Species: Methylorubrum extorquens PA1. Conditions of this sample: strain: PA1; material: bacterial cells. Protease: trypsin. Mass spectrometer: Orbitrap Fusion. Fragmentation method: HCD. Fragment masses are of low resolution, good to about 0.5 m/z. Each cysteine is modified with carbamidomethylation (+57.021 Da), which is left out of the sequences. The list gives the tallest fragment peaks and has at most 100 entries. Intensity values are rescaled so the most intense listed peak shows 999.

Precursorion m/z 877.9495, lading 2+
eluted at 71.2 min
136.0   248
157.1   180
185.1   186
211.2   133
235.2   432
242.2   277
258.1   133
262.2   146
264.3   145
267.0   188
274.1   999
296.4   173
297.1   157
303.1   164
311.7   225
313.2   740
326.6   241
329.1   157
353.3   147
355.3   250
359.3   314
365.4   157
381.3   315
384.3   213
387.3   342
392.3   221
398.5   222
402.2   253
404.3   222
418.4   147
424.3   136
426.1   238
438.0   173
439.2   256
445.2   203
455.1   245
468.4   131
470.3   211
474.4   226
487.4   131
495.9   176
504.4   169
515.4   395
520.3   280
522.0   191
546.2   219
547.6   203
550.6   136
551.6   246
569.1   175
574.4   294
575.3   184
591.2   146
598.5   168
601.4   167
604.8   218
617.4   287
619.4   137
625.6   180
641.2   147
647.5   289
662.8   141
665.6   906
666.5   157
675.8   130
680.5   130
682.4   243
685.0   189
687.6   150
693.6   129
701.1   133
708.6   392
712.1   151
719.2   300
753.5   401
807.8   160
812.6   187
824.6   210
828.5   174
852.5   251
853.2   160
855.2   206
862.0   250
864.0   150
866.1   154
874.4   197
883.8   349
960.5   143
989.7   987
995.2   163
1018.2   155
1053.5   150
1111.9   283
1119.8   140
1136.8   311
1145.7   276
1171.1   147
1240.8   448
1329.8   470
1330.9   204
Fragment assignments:
274.1 → b3 or y2
1240.8 → y11
515.4 → b5
883.8 → y8
387.3 → b4
359.3 → a4
384.3 → y3-H2O
685.0 → y12(2+)
812.6 → y7
185.1 → b2-H2O
487.4 → a5
Match: MAALQPEMAPLEAQVR, 0.85 or something unlisted, 0.15
Mods: none
Elemental formula: C75H127N21O23S2
Monoisotopic mass: 1753.8855 Da
Precursor mass error: -0.6 ppm
Matched intensity: 16%
Observed mass: 1753.884 Da